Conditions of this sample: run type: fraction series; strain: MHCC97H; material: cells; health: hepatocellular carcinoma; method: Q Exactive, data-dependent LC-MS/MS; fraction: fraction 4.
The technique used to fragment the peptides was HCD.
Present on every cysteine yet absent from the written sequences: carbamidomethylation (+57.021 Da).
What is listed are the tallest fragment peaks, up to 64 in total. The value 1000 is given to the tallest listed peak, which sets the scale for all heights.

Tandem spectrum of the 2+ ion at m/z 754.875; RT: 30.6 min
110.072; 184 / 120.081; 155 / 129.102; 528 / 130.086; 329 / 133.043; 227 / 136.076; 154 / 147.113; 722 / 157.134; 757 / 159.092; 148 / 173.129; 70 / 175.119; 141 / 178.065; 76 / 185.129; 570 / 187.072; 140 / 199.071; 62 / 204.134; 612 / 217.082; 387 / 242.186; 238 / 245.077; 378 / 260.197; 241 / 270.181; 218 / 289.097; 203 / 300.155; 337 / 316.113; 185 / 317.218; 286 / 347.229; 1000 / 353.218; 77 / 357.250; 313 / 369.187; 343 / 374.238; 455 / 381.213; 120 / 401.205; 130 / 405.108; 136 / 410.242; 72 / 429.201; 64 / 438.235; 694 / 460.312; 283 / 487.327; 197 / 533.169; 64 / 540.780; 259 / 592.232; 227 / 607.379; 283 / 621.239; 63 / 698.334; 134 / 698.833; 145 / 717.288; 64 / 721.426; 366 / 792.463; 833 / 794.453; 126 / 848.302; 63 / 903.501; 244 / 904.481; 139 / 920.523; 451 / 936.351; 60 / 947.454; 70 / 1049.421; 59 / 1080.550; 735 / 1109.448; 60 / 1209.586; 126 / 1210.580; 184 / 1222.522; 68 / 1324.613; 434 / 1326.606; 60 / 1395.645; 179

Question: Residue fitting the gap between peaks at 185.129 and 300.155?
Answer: The gap comes to 115.026. The residue that fits is asparagine (N) with deamidation, residue mass 115.027.

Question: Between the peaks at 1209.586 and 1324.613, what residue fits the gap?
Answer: Observed 115.027, residue mass 115.027, matched to asparagine (N) with deamidation.

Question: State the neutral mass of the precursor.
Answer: From (m/z − 1.00728) × 2 we get 1507.735 Da.

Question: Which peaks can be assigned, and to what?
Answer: y(3)+ = 347.229 | y(7)+ = 792.463 | a(2)+ = 157.134 | y(9)+ = 1080.550 | y(1)+ = 147.113 | b(2)+ = 185.129 | y(1)-H2O+ = 129.102 | y(8)+ = 920.523 | y(11)+ = 1324.613 | int(N[+0.9840]E-CO) = 217.082 | int(N[+0.9840]E) = 245.077 | y(6)+ = 721.426 | b(3)+ = 300.155 | y(1)-NH3+ = 130.086 | y(4)+ = 460.312 | y(5)+ = 607.379 | y(9)++ = 540.780 | y(8)-NH3+ = 903.501 | y(2)+ = 260.197 | y(2)-H2O+ = 242.186 | imm C(cam) = 133.043 | int(CQ) = 289.097 | int(AN[+0.9840]E) = 316.113 | y(10)+ iso1 = 1210.580 | y(12)+ = 1395.645 | imm F = 120.081 | y(12)++ iso1 = 698.833 | int(AN[+0.9840]) = 187.072 | int(N[+0.9840]EC) = 405.108 | y(12)++ = 698.334 | a(4)+ = 401.205 | y(10)+ = 1209.586 | b(4)+ = 429.201 | int(N[+0.9840]ECQ) = 533.169 | b(6)+ = 717.288

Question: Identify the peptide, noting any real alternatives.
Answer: IAN[+0.9840]ECQANFISIK 0.99

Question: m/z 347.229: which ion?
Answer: At m/z 347.229 the ion is y(3)+, which denotes the last 3 residues (SIK), charge 1+.

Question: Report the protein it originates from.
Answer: Transitional endoplasmic reticulum ATPase (VCP, P55072), residues 531 to 543.

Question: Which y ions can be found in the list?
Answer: y1, y2, y3, y4, y5, y6, y7, y8, y9, y10, y11 and y12.